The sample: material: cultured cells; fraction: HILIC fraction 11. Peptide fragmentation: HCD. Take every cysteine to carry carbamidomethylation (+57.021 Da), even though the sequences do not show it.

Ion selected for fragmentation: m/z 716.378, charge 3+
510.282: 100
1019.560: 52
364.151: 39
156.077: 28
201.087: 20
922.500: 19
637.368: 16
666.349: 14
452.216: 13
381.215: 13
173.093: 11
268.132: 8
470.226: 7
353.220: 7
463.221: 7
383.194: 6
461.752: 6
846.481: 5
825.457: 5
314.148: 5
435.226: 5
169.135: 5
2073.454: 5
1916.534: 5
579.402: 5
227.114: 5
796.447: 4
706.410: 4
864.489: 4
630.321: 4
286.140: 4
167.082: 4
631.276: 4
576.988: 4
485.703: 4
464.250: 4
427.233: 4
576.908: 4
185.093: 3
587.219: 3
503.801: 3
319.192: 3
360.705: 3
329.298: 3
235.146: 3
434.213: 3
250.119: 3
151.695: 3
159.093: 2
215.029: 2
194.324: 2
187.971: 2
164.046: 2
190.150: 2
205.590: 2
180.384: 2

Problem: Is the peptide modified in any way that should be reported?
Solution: No modifications to list.

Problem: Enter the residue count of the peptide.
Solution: The peptide is 21 residues long.

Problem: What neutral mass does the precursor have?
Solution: Using (m/z − 1.00728) × 3, the mass is 2146.112 Da.

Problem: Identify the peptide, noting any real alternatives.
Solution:
#1 AEYVPSTPSPVPPSTPLLSAH | secure

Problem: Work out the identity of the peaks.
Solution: {"510.282": "y10++", "1019.560": "y10", "364.151": "b3", "156.077": "y1", "201.087": "b2", "922.500": "y9", "637.368": "y6", "381.215": "internal PSPV", "173.093": "a2", "268.132": "internal PST-H2O", "470.226": "internal PSTPS", "463.221": "b4", "383.194": "internal PSTP", "461.752": "y9++", "825.457": "y8", "314.148": "y3", "435.226": "a4", "227.114": "y2", "286.140": "internal PST", "167.082": "internal PS-H2O", "427.233": "y4", "185.093": "internal PS", "319.192": "y6++", "360.705": "y7-H2O++"}